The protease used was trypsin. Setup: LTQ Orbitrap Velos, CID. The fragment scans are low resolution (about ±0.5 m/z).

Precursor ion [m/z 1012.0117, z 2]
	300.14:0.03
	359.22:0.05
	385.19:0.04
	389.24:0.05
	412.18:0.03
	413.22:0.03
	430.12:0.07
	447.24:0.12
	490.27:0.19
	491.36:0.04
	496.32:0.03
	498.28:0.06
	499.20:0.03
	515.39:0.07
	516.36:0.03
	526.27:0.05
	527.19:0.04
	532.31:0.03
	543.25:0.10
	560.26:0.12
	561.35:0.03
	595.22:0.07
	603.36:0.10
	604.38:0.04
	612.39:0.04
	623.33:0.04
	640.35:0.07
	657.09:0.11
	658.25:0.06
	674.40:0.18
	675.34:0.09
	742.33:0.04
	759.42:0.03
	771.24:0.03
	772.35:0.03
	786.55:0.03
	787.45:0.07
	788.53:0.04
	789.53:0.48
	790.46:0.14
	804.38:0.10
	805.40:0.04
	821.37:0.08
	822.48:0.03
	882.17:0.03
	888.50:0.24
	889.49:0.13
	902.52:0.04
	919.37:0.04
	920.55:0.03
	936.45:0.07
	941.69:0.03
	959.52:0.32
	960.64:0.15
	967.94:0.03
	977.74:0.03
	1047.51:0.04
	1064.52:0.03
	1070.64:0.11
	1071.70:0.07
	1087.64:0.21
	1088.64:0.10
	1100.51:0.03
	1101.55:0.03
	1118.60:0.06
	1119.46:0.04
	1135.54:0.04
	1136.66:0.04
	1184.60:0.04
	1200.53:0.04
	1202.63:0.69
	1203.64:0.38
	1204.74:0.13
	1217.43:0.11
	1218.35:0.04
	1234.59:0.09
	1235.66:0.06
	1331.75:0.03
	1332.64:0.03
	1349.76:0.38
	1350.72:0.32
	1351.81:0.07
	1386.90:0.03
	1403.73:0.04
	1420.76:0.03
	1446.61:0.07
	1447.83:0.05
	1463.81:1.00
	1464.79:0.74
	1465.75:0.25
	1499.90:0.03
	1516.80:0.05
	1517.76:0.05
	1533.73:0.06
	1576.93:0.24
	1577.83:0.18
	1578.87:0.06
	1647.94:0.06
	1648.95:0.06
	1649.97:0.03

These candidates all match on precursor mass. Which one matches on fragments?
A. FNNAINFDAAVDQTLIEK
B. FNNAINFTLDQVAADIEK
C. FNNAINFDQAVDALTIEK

FNNAINFDQAVDALTIEK, choice C. Matched b and y ions stand at 16 for A, 13 for B and 23 for C.

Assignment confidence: near certain, 99%
Labelled peaks:
389.24,y3
490.27,y4
603.36,y5
789.53,y7
888.50,y8
959.52,y9
1087.64,y10
1202.63,y11
1349.76,y12
1463.81,y13
1576.93,y14
1647.94,y15
447.24,b4
560.26,b5
821.37,b7
936.45,b8
1064.52,b9
1135.54,b10
1234.59,b11
1420.76,b13
1533.73,b14
1070.64,y10-NH3
1184.60,y11-H2O
359.22,b3-NH3
430.12,b4-NH3
543.25,b5-NH3
804.38,b7-NH3
919.37,b8-NH3
1047.51,b9-NH3
1118.60,b10-NH3
1403.73,b13-NH3
1516.80,b14-NH3
532.31,a5
674.40,b6 or y6
491.36,y4 13C
561.35,b5 13C
604.38,y5 13C
790.46,y7 13C
805.40,b7-NH3 13C
822.48,b7 13C
889.49,y8 13C
920.55,b8-NH3 13C
960.64,y9 13C
1071.70,y10-NH3 13C
1088.64,y10 13C
1119.46,b10-NH3 13C
1203.64,y11 13C
1235.66,b11 13C
1350.72,y12 13C
1464.79,y13 13C
1517.76,b14-NH3 13C
1577.83,y14 13C
1648.95,y15 13C